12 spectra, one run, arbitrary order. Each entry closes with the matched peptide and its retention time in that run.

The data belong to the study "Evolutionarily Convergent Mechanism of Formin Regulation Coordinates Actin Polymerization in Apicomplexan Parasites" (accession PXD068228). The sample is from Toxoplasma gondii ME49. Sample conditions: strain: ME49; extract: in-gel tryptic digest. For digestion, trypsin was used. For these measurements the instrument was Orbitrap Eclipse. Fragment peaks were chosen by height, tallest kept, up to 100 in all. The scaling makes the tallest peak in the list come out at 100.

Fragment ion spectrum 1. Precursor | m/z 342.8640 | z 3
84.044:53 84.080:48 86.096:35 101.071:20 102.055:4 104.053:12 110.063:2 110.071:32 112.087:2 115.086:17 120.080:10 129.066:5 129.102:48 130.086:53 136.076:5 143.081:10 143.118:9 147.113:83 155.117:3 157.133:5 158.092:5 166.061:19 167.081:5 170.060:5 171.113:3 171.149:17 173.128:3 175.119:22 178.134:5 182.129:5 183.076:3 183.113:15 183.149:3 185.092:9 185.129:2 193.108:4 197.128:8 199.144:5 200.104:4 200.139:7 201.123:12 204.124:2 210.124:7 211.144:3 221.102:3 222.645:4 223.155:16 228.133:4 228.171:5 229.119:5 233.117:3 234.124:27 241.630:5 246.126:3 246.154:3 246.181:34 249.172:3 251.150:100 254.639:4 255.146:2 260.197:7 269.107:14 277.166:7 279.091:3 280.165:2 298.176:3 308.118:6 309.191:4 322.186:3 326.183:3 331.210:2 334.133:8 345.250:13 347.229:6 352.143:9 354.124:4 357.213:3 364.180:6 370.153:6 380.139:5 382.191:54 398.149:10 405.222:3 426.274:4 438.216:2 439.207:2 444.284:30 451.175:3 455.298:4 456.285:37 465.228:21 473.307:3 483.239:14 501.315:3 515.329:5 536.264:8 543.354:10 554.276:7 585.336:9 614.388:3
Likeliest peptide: LHMTAQVVK (high)
Peak assignments: immonium Q-NH3 (84.044), immonium K-NH3 (84.080), immonium L/I (86.096), immonium Q (101.071), immonium M (104.053), immonium H (110.071), y1-H2O (129.102), y1-NH3 (130.086), y1 (147.113), internal VV-CO (171.149), y3++ (173.128), internal VV (199.144), internal AQ (200.104), internal QV-CO (200.139), a2 (223.155), internal QV (228.133), y2-H2O (228.171), b4-H2O++ (233.117), y2 (246.181), b2 (251.150), internal HM (269.107), y3 (345.250), internal HMT-H2O (352.143), b3-H2O (364.180), internal HMT (370.153), b3 (382.191), y4-H2O (455.298), y4-NH3 (456.285), b4-H2O (465.228), y4 (473.307), b4 (483.239), b5-H2O (536.264), b5 (554.276)
Eluted at 20.6 min

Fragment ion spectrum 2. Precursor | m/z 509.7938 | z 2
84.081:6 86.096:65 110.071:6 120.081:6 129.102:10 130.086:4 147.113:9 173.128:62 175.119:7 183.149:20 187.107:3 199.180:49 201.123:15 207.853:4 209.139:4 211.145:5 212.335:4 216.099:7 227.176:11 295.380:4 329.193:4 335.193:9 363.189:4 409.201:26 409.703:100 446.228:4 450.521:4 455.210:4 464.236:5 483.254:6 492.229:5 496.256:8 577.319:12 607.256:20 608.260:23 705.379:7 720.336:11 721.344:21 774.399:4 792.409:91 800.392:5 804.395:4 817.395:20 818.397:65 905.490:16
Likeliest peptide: IISQLESTK (high)
Peak assignments: immonium K-NH3 (84.081), immonium L/I (86.096), y1-H2O (129.102), y1-NH3 (130.086), y1 (147.113), a2 (199.180), b2 (227.176), y3 (335.193), y4-H2O (446.228), y4 (464.236), y5 (577.319), y6 (705.379), y7-H2O (774.399), y7 (792.409), y8 (905.490)
Probably co-isolated: SLPIDESEK/2 at m/z 509.26, with b2 (201.123), y3 (363.189), y4 (492.229), y5 (607.256), y6 (720.336), y7 (817.395)
Eluted at 27.9 min

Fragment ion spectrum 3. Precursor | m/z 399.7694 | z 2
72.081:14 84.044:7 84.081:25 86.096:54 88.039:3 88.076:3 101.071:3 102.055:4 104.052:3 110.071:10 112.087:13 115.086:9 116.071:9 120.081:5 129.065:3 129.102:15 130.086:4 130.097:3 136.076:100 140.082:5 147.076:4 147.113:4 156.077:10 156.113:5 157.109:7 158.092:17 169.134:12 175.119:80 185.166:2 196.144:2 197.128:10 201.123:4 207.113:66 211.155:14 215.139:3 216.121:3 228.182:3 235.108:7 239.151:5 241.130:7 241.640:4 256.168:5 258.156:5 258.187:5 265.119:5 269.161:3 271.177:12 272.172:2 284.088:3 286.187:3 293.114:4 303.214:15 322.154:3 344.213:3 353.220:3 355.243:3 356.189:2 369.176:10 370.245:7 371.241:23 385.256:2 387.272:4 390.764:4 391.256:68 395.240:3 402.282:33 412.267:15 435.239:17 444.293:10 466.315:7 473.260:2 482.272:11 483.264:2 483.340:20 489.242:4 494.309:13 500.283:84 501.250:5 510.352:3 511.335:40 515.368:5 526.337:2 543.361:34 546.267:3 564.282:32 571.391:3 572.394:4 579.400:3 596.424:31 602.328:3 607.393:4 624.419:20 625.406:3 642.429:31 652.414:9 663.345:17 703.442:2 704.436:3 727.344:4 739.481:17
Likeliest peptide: RVVGVLR (high)
Peak assignments: immonium V (72.081), immonium L/I (86.096), immonium R-NH3 (112.087), y1-H2O (157.109), y1-NH3 (158.092), y1 (175.119), a2 (228.182), b2-NH3 (239.151), b5++ (256.168), y2-NH3 (271.177), b3 (355.243), y3-NH3 (370.245), y3 (387.272), parent-H2O++ (390.764), parent-NH3++ (391.256), b4-NH3 (395.240), b4 (412.267), y4 (444.293), a5 (483.340), b5-NH3 (494.309), b5 (511.335), y5-NH3 (526.337), y5 (543.361), a6 (596.424), b6-NH3 (607.393), b6 (624.419), y6-NH3 (625.406), y6 (642.429)
Eluted at 16.6 min

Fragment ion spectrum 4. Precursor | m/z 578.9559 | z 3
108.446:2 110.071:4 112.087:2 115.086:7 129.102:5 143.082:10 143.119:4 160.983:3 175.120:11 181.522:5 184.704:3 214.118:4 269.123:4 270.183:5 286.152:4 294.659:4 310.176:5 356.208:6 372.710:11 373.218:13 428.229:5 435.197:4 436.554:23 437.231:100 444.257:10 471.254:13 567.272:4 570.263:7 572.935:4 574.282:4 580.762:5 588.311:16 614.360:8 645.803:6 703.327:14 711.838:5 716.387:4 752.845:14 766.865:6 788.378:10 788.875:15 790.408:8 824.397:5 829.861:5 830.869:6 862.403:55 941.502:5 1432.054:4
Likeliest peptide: AAAVDYRDERPSTQR (high)
Peak assignments: immonium R-NH3 (112.087), a2 (115.086), b2 (143.082), y1 (175.120), b3 (214.118), y2-NH3 (286.152), y5++ (294.659), y6++ (372.710), y7-H2O++ (428.229), internal DYR (435.197), y7++ (437.231), b10++ (574.282), y5 (588.311), y11-NH3++ (703.327), y11++ (711.838), y13-NH3++ (788.378), y13-NH3++ M+1 (788.875), b8 (862.403)
Eluted at 16.2 min

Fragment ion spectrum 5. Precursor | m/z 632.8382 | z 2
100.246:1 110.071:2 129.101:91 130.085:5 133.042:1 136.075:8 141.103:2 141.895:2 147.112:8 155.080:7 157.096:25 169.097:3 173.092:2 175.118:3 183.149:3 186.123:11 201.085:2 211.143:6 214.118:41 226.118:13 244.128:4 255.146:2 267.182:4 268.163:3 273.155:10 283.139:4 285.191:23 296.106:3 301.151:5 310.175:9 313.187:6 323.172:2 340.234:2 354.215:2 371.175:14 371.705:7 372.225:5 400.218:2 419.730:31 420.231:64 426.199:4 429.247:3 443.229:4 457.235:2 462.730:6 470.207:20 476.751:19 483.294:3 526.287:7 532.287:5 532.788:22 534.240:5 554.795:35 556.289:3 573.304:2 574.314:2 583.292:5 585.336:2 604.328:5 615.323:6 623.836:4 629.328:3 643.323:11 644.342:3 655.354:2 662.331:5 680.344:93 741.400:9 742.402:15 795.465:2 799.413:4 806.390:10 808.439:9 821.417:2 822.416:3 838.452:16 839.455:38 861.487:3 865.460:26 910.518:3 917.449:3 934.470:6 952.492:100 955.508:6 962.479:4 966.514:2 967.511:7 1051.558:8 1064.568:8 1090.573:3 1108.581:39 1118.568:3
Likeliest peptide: GVGVSGKPLC(cam)YK (high)
Peak assignments: a2 (129.101), y1-NH3 (130.085), immonium C(cam) (133.042), immonium Y (136.075), y1 (147.112), b2 (157.096), internal PL-CO (183.149), a3 (186.123), internal PL (211.143), b3 (214.118), internal GVS-H2O (226.118), internal GVS (244.128), internal SGK-H2O (255.146), internal SGK (273.155), a4 (285.191), internal GVSG (301.151), y2 (310.175), b4 (313.187), internal PLC(cam) (371.175), a5 (372.225), b5 (400.218), a6 (429.247), b6 (457.235), y3 (470.207), y8++ (476.751), y9++ (526.287), internal PLC(cam)Y (534.240), y10++ (554.795), y4 (583.292), b7 (585.336), y11++ (604.328), parent-H2O++ (623.836), y5 (680.344), b9 (795.465), y6 (808.439), y7 (865.460), y8-H2O (934.470), y8 (952.492), b10 (955.508), y9 (1051.558), y10-H2O (1090.573), y10 (1108.581), b11 (1118.568)
Eluted at 25.5 min

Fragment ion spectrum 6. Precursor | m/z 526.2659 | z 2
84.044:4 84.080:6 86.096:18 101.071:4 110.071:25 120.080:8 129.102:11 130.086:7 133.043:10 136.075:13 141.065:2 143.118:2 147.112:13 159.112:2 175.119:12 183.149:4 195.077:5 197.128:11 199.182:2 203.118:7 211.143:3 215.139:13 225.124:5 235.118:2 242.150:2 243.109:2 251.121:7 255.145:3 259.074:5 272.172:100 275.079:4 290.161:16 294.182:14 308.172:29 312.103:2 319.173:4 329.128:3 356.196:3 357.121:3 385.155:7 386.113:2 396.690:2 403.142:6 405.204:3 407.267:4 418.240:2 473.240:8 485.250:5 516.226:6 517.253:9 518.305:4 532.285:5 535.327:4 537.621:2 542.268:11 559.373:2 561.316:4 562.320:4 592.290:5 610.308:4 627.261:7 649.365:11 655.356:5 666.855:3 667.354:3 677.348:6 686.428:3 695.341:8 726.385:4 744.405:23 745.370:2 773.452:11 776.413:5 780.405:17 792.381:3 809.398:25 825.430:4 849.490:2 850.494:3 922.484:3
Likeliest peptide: ELC(cam)NQIFK (high)
Peak assignments: immonium E-H2O (84.044), immonium K-NH3 (84.080), immonium L/I (86.096), immonium Q (101.071), immonium F (120.080), y1-H2O (129.102), y1-NH3 (130.086), immonium C(cam) (133.043), y1 (147.112), a2 (215.139), b2-H2O (225.124), y2 (294.182), internal NQI (356.196), b3-H2O (385.155), y6-NH3++ (396.690), internal C(cam)NQ (403.142), y6++ (405.204), y3 (407.267), internal LC(cam)NQ (516.226), y4-NH3 (518.305), y4 (535.327), b5-H2O (627.261), y5 (649.365), y6-NH3 (792.381), y6 (809.398), y7 (922.484)
Eluted at 46.4 min

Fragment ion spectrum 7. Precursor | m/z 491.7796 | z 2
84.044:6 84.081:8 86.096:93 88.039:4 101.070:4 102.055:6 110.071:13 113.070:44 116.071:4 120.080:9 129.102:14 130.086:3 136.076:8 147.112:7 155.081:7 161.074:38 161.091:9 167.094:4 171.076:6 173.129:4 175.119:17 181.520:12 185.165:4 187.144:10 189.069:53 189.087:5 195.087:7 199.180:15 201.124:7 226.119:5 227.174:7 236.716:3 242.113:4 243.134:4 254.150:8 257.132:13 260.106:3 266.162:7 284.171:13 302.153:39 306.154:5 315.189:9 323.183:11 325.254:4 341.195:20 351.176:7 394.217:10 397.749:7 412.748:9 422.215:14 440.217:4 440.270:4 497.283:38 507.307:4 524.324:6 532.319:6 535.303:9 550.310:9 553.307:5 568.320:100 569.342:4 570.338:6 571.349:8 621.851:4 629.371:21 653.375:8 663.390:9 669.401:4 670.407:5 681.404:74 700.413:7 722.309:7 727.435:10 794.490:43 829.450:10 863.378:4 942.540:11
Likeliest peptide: GMLLAGVGHK (high)
Peak assignments: immonium K-NH3 (84.081), immonium L/I (86.096), immonium H (110.071), y1-H2O (129.102), y1-NH3 (130.086), y1 (147.112), a2 (161.074), internal GH-CO (167.094), b2 (189.069), internal GH (195.087), internal LL-CO (199.180), internal LL (227.174), y2-H2O (266.162), y2 (284.171), b3 (302.153), y3-H2O (323.183), y3 (341.195), internal GVGH (351.176), y8++ (397.749), y5 (497.283), y6 (568.320), y7 (681.404), y8 (794.490)
Eluted at 29.9 min

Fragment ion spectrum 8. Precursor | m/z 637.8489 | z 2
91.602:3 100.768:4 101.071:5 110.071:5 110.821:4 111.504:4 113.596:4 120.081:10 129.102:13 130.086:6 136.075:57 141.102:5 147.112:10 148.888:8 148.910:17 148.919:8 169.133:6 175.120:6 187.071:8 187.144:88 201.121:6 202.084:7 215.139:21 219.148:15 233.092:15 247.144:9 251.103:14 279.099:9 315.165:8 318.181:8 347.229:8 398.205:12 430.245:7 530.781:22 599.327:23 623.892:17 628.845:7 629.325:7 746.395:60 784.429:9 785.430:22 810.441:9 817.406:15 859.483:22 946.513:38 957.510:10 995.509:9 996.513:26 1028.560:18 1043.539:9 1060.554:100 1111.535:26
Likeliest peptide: TINSLFSHVTR (high)
Peak assignments: immonium H (110.071), immonium F (120.081), y1 (175.120), a2 (187.144), internal NS (202.084), b2 (215.139), internal INS (315.165), b4-H2O (398.205), y7++ (430.245), y9++ (530.781), y5 (599.327), parent-H2O++ (628.845), y6 (746.395), y7 (859.483), y8 (946.513), y9 (1060.554)
Eluted at 50.2 min

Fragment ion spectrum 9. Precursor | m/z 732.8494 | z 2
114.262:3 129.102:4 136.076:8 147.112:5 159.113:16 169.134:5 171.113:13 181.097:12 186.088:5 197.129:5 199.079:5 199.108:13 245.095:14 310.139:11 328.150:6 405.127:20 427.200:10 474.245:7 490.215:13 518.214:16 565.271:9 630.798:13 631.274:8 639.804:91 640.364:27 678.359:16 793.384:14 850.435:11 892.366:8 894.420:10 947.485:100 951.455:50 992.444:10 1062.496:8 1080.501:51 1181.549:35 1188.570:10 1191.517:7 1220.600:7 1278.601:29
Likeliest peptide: SVPTEGTDIENFR (high)
Peak assignments: a2 (159.113), internal VP-CO (169.134), internal PT-CO (171.113), internal PT-H2O (181.097), internal VP (197.129), internal PT (199.108), internal PTE-H2O (310.139), internal PTE (328.150), y4 (565.271), y11-H2O++ (630.798), y11++ (639.804), y5 (678.359), y6 (793.384), y8 (951.455), y9-H2O (1062.496), y9 (1080.501), y10 (1181.549), y11 (1278.601)
Eluted at 55.1 min

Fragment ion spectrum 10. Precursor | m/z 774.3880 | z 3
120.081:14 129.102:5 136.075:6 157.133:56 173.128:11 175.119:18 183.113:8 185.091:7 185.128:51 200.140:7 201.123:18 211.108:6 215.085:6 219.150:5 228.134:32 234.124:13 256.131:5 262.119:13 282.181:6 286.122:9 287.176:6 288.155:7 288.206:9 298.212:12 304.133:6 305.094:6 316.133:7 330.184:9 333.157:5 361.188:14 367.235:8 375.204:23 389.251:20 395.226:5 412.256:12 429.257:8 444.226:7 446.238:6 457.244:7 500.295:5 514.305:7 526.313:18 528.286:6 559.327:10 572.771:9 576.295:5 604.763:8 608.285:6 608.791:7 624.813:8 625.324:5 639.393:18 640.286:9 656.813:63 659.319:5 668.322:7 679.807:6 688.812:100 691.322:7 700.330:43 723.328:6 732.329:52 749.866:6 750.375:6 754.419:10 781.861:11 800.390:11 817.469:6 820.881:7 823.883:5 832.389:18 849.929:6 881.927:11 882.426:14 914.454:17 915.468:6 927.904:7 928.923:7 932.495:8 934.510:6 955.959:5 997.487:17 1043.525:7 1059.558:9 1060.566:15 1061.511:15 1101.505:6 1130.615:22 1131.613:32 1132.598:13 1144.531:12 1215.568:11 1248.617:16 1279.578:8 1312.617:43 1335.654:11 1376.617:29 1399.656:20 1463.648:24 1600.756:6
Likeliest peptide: AILNFVTVSPAM(ox)M(ox)C(cam)DLHTLR (high)
Peak assignments: immonium F (120.081), a2 (157.133), internal VT-CO (173.128), y1 (175.119), internal VT-H2O (183.113), internal SP (185.091), b2 (185.128), internal LN-CO (200.140), internal VT (201.123), internal LN (228.134), internal NF-CO (234.124), internal SPA (256.131), internal NF (262.119), internal TVS (288.155), y2 (288.206), b3 (298.212), internal PAM(ox) (316.133), internal NFV (361.188), internal LNF (375.204), y3 (389.251), b4-NH3 (395.226), b4 (412.256), y4 (526.313), b5 (559.327), y9-CH4SO++ (572.771), y9++ (604.763), y10-CH4SO++ (608.285), y10-CH4SO++ M+1 (608.791), y5 (639.393), y10++ (640.286), y11-CH4SO++ (656.813), y11-H2O++ (679.807), y11++ (688.812), y12-CH4SO++ (700.330), y12-H2O++ (723.328), y12++ (732.329), y13-CH4SO++ (749.866), y6 (754.419), y13++ (781.861), y14-CH4SO++ (800.390), y14-NH3++ (823.883), y14++ (832.389), y15++ (881.927), y15++ M+1 (882.426), y7 (914.454), y8-CH4SO (997.487), y9-CH4SO (1144.531), y10-CH4SO (1215.568), y10 (1279.578), y11-CH4SO (1312.617), y11 (1376.617), y12-CH4SO (1399.656), y12 (1463.648)
Eluted at 83.5 min

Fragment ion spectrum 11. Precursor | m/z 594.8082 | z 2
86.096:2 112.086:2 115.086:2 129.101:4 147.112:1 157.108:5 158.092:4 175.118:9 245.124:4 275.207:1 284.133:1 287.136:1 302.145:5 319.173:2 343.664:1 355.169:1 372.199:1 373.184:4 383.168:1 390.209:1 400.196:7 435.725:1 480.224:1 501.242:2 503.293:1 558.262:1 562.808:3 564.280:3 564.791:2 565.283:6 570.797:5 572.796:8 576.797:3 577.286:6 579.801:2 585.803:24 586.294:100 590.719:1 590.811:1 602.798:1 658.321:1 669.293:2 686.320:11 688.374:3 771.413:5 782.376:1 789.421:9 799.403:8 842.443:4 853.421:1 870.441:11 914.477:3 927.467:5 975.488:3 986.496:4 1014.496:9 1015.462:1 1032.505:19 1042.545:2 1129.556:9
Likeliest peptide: RGGETGQLAGSR (high)
Peak assignments: immonium L/I (86.096), immonium R-NH3 (112.086), y1-H2O (157.108), y1-NH3 (158.092), y1 (175.118), y2-NH3 (245.124), internal TGQ (287.136), y3-NH3 (302.145), y3 (319.173), b7++ (343.664), y4-H2O (372.199), y4-NH3 (373.184), b4-NH3 (383.168), y4 (390.209), b4 (400.196), b9++ (435.725), b5 (501.242), y5 (503.293), b6 (558.262), parent-H2O++ (585.803), parent-NH3++ (586.294), b7-NH3 (669.293), b7 (686.320), y7 (688.374), y8-H2O (771.413), b8-NH3 (782.376), y8 (789.421), b8 (799.403), a9 (842.443), b9-NH3 (853.421), b9 (870.441), b10 (927.467), y10 (975.488), a11 (986.496), b11 (1014.496), y11 (1032.505)
Eluted at 11.9 min

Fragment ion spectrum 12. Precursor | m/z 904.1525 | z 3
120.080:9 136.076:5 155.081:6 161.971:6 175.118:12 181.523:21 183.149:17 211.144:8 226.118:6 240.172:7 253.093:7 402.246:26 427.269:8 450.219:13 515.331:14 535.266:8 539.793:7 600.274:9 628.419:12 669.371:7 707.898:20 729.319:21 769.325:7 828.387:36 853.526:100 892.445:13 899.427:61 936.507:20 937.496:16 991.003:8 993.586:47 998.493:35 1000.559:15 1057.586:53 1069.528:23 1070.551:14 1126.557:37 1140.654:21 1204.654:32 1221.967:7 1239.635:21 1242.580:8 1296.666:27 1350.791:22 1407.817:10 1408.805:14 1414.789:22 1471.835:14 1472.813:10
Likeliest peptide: YLHDAEVAVAGLGPLFGM(ox)PQLINLR (high)
Peak assignments: immonium F (120.080), immonium Y (136.076), internal GP (155.081), y1 (175.118), internal PL-CO (183.149), internal PL (211.144), internal PQ (226.118), internal HD (253.093), y3 (402.246), y7++ (427.269), b8++ (450.219), y4 (515.331), b10++ (535.266), b5 (600.274), y5 (628.419), y12++ (707.898), b6 (729.319), b7 (828.387), y7 (853.526), b8 (899.427), y9-CH4SO (993.586), b9 (998.493), y8 (1000.559), y9 (1057.586), b10 (1069.528), b11 (1126.557), y10-CH4SO (1140.654), y10 (1204.654), b12 (1239.635), b13 (1296.666), y12-CH4SO (1350.791), y13-CH4SO (1407.817), y12 (1414.789), y13 (1471.835)
Eluted at 109.3 min